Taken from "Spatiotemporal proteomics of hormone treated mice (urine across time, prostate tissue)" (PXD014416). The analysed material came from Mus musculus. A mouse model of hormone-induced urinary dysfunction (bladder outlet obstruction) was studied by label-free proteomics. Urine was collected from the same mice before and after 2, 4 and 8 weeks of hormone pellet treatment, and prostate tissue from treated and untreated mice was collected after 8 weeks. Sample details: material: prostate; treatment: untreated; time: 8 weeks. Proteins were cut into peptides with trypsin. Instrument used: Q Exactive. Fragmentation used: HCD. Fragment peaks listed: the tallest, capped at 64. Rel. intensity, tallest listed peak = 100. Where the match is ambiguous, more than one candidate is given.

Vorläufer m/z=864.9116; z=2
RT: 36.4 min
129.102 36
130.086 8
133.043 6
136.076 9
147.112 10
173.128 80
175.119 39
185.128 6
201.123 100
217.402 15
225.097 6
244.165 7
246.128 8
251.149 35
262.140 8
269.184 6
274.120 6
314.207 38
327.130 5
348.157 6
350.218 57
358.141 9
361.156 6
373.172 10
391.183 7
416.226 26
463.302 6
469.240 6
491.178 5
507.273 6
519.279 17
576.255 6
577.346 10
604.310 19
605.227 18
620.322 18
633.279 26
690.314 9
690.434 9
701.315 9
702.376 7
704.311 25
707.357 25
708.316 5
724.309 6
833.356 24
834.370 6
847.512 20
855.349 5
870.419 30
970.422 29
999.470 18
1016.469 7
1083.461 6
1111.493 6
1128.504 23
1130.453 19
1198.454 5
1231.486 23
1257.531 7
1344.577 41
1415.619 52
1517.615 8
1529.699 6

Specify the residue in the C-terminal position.
Lysine, symbol K.

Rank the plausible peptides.
SLIASEEEYSTKEDK
Certainty: 99%

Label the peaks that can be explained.
129.102 y(1)-18
130.086 y(1)-17
136.076 Y immonium
147.112 y(1)
173.128 a(2)
185.128 internal IA
201.123 b(2)
262.140 y(2)
314.207 b(3)
373.172 y(3)-18
391.183 y(3)
519.279 y(4)
620.322 y(5)
707.357 y(6)
708.316 y(12)^2
870.419 y(7)
999.470 y(8)
1128.504 y(9)
1344.577 y(11)
1415.619 y(12)